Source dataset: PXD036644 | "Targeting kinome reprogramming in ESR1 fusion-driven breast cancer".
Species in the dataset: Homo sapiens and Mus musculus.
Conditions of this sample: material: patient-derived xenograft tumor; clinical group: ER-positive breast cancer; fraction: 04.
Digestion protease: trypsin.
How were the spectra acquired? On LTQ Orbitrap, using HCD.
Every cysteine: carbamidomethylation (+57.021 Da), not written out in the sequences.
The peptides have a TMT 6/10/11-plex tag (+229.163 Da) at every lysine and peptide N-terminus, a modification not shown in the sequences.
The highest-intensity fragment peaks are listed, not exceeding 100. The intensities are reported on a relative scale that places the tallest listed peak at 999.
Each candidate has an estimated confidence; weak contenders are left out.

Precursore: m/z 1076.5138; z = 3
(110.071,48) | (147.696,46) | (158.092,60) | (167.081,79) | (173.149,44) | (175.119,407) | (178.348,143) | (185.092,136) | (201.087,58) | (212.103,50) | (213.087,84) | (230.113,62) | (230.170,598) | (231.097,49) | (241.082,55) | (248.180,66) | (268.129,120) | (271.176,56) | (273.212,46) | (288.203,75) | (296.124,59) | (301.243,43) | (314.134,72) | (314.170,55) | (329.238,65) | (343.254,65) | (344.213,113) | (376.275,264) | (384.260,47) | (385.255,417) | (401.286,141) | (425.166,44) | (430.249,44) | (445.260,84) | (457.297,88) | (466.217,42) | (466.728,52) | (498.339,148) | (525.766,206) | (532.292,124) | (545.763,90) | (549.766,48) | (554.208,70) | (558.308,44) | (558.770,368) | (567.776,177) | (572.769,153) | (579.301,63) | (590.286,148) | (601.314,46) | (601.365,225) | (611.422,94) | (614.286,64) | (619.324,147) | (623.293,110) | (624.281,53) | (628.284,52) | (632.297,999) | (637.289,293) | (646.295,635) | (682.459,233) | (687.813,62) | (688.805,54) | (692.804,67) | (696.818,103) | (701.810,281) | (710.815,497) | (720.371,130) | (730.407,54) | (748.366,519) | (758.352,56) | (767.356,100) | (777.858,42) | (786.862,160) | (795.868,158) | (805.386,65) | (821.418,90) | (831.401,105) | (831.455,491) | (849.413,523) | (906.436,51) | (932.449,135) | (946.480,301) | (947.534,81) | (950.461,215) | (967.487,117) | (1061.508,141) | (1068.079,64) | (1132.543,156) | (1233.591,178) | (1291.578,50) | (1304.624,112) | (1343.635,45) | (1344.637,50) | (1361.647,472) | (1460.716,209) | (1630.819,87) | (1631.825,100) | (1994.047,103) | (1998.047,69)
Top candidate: NTSSETTM[Oxidation]EEELGLVGATADDTEAELIR (prob. 0.99)
PTMs: oxidation on M8; Error: -1.3 ppm; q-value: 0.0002; Source protein: Condensin complex subunit 1 (NCAPD2, Q15021); Species: Homo sapiens; Measured neutral mass: 3226.520 Da; Residues whose order the peaks leave open: M8-L12, G13-L14, A24-E25
Ions assigned: [(158.092, "y1-NH3"), (175.119, "y1"), (212.103, "GAT-H2O internal"), (230.113, "GAT internal"), (230.170, "whole tag"), (271.176, "y2-NH3"), (288.203, "y2"), (314.170, "AEL internal"), (344.213, "b1"), (384.260, "y3-NH3"), (401.286, "y3"), (445.260, "b2"), (532.292, "b3"), (601.314, "b4-H2O"), (601.365, "y5"), (619.324, "b4"), (720.371, "a5"), (730.407, "y6"), (748.366, "b5"), (821.418, "a6"), (831.401, "b6-H2O"), (831.455, "y7"), (849.413, "b6"), (932.449, "b7-H2O"), (946.480, "y8"), (950.461, "b7"), (1061.508, "y9"), (1132.543, "y10"), (1233.591, "y11"), (1291.578, "b10-CH4SO"), (1304.624, "y12"), (1343.635, "y13-H2O"), (1344.637, "y13-H2O 13C"), (1361.647, "y13"), (1460.716, "y14"), (1630.819, "y16"), (1631.825, "y16 13C")]